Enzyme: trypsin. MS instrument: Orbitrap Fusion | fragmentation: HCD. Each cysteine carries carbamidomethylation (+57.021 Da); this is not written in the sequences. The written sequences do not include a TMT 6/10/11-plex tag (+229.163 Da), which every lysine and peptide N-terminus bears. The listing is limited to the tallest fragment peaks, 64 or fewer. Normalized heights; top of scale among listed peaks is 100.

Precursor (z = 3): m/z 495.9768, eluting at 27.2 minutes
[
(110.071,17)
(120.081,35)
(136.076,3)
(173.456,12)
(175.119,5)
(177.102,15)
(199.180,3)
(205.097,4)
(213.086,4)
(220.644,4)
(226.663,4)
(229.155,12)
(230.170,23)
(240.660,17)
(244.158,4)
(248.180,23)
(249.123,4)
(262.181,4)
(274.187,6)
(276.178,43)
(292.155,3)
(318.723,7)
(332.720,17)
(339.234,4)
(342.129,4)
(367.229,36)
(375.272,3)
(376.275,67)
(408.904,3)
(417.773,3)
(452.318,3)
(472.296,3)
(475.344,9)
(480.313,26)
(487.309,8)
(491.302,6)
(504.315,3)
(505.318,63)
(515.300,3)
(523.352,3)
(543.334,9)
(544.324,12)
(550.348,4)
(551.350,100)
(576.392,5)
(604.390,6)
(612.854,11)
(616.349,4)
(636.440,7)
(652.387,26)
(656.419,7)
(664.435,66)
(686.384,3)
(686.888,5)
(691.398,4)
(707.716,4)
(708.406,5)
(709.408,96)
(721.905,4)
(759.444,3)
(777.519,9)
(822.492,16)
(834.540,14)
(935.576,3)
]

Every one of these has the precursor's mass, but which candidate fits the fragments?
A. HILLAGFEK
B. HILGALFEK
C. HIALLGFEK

C.

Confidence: almost certain, 99%
Ion assignments:
y1 376.275
y2 505.318
y3 652.387
y4 709.408
y5 822.492
y6 935.576
b1 367.229
b2 480.313
b2^2+ 240.660
b3 551.350
b3^2+ 276.178
b4 664.435
b4^2+ 332.720
b5 777.519
b6 834.540
b6^2+ 417.773
b7^2+ 491.302
y2-H2O 487.309
y2-H2O^2+ 244.158
y4-H2O 691.398
a1 339.234
a2 452.318
a3 523.352
a4 636.440
int. GF-CO 177.102
int. GF 205.097
imm H 110.071
imm F 120.081
tag ion 230.170